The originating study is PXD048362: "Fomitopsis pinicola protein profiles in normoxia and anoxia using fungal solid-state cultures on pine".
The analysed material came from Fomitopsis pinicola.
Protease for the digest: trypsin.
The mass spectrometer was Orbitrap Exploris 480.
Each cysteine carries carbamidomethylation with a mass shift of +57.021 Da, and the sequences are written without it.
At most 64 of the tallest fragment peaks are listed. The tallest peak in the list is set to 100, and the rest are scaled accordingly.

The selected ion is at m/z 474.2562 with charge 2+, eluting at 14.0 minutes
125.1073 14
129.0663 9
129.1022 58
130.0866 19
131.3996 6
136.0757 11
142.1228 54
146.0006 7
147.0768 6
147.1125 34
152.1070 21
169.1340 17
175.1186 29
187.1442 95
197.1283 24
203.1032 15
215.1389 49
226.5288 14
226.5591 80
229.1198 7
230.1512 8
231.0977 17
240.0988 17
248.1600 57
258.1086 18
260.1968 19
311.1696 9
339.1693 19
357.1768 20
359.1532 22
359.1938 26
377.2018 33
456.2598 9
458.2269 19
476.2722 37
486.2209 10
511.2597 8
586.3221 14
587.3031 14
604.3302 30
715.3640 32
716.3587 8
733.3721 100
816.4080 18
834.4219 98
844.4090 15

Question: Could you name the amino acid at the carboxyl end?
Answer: Lysine, written K.

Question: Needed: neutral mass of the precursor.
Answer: With 1.00728 as the proton mass, (m/z − 1.00728) × 2 = 946.498 Da.

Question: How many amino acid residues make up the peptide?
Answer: Peptide length = 8 residues.

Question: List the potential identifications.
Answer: LTEQVETK
Estimated confidence: very strong
Other contenders: none in contention

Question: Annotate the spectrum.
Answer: 129.1022 [y1-H2O]; 130.0866 [y1-NH3]; 147.1125 [y1]; 187.1442 [a2]; 197.1283 [b2-H2O]; 203.1032 [int(TE-CO)]; 215.1389 [b2]; 229.1198 [int(VE)]; 230.1512 [y2-H2O]; 231.0977 [int(TE)]; 240.0988 [int(EQ-H2O)]; 248.1600 [y2]; 258.1086 [int(EQ)]; 357.1768 [int(EQV)]; 359.1532 [int(TEQ)]; 359.1938 [y3-H2O]; 377.2018 [y3]; 458.2269 [int(TEQV)]; 476.2722 [y4]; 486.2209 [int(EQVE)]; 586.3221 [y5-H2O]; 587.3031 [y5-NH3]; 604.3302 [y5]; 715.3640 [y6-H2O]; 733.3721 [y6]; 816.4080 [y7-H2O]; 834.4219 [y7]